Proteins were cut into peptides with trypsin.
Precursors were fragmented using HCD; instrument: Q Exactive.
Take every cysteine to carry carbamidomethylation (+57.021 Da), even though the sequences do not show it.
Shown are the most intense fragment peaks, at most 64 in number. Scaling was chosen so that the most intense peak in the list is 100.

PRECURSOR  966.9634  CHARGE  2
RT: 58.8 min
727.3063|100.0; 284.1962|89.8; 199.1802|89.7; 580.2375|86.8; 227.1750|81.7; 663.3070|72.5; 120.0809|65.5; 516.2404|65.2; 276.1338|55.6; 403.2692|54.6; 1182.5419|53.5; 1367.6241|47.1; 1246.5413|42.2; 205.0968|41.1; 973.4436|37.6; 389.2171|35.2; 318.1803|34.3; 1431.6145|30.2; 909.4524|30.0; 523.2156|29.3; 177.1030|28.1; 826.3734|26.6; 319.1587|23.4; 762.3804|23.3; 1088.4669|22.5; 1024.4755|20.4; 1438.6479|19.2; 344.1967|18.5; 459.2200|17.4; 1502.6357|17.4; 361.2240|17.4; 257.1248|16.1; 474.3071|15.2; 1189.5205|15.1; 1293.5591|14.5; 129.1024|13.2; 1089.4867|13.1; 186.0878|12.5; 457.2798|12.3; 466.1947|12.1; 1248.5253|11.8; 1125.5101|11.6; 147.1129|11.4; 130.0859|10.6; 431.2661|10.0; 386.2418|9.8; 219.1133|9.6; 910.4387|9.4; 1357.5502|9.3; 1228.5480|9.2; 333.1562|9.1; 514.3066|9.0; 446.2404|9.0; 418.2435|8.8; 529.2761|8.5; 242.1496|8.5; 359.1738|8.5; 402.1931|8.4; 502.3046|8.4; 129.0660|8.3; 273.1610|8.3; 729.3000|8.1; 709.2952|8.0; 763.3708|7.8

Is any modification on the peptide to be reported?
Yes, as follows: oxidation on M16.

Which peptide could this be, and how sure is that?
LLGFAGQGTDFVFGGM[Oxidation]GDK, 99%

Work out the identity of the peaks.
147.1129 -> y1; 319.1587 -> y3; 466.1947 -> y4; 523.2156 -> y5; 580.2375 -> y6; 727.3063 -> y7; 826.3734 -> y8; 973.4436 -> y9; 1088.4669 -> y10; 1189.5205 -> y11; 1246.5413 -> y12; 1431.6145 -> y14; 1502.6357 -> y15; 227.1750 -> b2; 284.1962 -> b3; 431.2661 -> b4; 502.3046 -> b5; 129.1024 -> y1-H2O; 130.0859 -> y1-NH3; 459.2200 -> y5-CH4SO; 516.2404 -> y6-CH4SO; 663.3070 -> y7-CH4SO; 709.2952 -> y7-H2O; 762.3804 -> y8-CH4SO; 1024.4755 -> y10-CH4SO; 1182.5419 -> y12-CH4SO; 1367.6241 -> y14-CH4SO; 1438.6479 -> y15-CH4SO; 199.1802 -> a2; 403.2692 -> a4; 474.3071 -> a5; 129.0660 -> int(AG); 177.1030 -> int(GF-CO); 186.0878 -> int(GQ); 205.0968 -> int(GF); 219.1133 -> int(FA); 257.1248 -> int(AGQ); 276.1338 -> int(GFA); 318.1803 -> int(LGF); 333.1562 -> int(GFAG); 389.2171 -> int(LGFA); 120.0809 -> imm F

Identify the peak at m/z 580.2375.
m/z: 580.2375 | Ion: y6 | Description: the last 6 residues (GGMGDK), charge 1+